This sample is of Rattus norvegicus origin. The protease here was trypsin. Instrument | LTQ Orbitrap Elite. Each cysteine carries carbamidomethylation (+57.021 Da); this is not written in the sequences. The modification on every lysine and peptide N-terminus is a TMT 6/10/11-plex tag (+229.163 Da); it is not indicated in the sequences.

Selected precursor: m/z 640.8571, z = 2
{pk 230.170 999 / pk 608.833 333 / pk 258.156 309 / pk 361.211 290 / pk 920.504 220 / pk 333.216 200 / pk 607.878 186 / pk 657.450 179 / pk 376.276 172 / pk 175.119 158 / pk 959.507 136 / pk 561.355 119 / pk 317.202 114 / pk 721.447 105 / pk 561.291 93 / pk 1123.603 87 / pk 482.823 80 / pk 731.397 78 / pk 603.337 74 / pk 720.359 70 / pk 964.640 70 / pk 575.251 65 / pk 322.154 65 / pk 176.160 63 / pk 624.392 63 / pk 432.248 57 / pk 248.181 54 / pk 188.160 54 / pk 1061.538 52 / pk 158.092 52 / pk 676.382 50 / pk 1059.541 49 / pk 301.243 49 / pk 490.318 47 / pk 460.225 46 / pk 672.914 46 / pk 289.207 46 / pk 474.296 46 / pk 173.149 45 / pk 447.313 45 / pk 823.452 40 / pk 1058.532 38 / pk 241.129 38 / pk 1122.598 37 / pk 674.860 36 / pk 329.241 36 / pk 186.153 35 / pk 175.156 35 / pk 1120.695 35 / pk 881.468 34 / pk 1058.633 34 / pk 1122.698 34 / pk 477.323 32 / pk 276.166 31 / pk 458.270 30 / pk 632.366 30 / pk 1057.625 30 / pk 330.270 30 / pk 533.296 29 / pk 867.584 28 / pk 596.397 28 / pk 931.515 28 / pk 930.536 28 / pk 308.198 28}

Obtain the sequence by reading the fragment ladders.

Precursor record: m/z 640.8571 | charge 2+ | neutral mass 1279.700 Da.

From a start of water plus a proton (19.018), the y ions read from the C-terminal end:
y1 376.276: +357.258 = K(+229.16)
y2 490.318: +114.042 = N
y3 561.355: +71.037 = A
y4 676.382: +115.027 = D
y5 823.452: +147.070 = F
y6 920.504: +97.052 = P
Subtract the last y ion from the whole peptide (MH+): 360.20 = M with the terminal +229.16

b ions read from the N-terminal end; the starting point is a proton (1.007):
b1 361.211: +360.204 = M with the terminal +229.16
b? 720.359: +359.148 = a gap, not read here
From the final b ion to the full peptide (MH+, water subtracted): 542.34 = a gap, not read here

The peptide comes out as MPFDANK, calculated mass 1279.700 Da.

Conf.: secure
Fragment assignments:
mz,ion
230.170,cleaved tag
361.211,b1
920.504,y6
333.216,a1
376.276,y1
561.355,y3
720.359,b4
676.382,y4
490.318,y2
823.452,y5